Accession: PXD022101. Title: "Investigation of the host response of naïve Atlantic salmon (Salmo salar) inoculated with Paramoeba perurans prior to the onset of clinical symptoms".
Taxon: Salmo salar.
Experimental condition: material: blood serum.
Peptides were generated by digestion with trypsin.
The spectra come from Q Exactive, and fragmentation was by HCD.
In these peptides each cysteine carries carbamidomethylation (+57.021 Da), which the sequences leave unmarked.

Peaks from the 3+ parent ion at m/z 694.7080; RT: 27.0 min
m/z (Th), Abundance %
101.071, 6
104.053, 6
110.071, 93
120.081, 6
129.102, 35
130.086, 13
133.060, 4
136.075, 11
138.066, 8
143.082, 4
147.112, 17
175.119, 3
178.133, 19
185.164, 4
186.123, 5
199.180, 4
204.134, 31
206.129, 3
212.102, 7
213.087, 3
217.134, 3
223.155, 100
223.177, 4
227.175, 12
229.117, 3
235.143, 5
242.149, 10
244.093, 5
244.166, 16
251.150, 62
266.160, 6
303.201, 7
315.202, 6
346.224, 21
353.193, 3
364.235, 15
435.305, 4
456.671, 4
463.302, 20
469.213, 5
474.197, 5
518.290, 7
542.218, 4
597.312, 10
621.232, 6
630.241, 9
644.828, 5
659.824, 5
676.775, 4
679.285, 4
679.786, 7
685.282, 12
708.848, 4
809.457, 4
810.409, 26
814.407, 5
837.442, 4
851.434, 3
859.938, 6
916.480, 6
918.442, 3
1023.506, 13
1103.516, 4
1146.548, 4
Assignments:
a2: 223.155
Imm-H: 110.071
b2: 251.150
y1-H2O: 129.102
y2: 204.134
y15^2: 810.409
b3-H2O: 346.224
b4: 463.302
y1: 147.112
b3: 364.235
y1-NH3: 130.086
y10: 1023.506
internal IL: 227.175
Imm-Y: 136.075
internal PFSHK: 597.312
y5: 518.290
y3: 303.201
Imm-F: 120.081
y17^2: 916.480
y16^2: 859.938
internal HK: 266.160
y2-H2O: 186.123
y12^2: 644.828
a4: 435.305
y8: 837.442
internal IL-CO: 199.180
internal SHK: 353.193
y16-NH3^2: 851.434
First choice: HILVPFSHKGEYGVTNVGK
Reliability: very high, 99%
Elemental formula: C96H148N26O26
Calculated mass: 2081.1058 Da
Backbone bonds with an ion: 10 of 18
Neutral mass: 2081.102 Da